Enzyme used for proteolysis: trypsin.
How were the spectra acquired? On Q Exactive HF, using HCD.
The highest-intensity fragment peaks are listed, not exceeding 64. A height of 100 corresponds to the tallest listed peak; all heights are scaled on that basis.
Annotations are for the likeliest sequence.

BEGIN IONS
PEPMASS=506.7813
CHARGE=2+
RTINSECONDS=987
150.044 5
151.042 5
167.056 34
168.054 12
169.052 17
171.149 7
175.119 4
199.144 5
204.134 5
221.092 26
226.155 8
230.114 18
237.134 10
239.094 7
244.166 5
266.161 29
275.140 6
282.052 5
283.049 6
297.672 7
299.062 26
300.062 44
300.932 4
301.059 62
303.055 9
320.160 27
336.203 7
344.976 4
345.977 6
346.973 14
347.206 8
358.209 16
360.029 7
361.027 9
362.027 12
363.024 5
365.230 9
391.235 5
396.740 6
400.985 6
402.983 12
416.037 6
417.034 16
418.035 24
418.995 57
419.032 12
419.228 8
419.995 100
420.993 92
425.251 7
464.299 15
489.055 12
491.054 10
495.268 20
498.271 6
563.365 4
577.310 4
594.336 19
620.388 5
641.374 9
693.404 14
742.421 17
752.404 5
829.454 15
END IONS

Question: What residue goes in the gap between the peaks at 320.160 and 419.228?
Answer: With a residue mass of 99.068, valine (V) matches the gap of 99.068.

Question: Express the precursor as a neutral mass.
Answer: Result 1011.548 Da; calc: (m/z − 1.00728) × 2.

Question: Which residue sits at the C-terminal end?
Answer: N = asparagine.

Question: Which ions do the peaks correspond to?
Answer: {"230.114": "y2 +PN", "358.209": "y3 +K", "495.268": "y4 +H", "594.336": "y5 +V", "297.672": "y5^2", "693.404": "y6 +V", "347.206": "y6^2", "396.740": "y7^2 +V", "425.251": "y8^2 +G", "221.092": "b2 +YG", "320.160": "b3 +V", "419.228": "b4 +V", "577.310": "y5-NH3", "391.235": "a4", "498.271": "parent-NH3^2"}

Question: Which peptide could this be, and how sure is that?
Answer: YGVVVHKPN
Assignment confidence: high, 99%
Competing matches: -

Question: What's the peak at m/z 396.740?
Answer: The ion y7^2 accounts for m/z 396.740: the last 7 residues (VVVHKPN), charge 2+.

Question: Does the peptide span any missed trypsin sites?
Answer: No missed sites.

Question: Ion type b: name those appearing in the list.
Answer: b2, b3 and b4.

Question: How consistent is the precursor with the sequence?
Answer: The theoretical m/z is 506.7824, which gives an error of -2.1 ppm.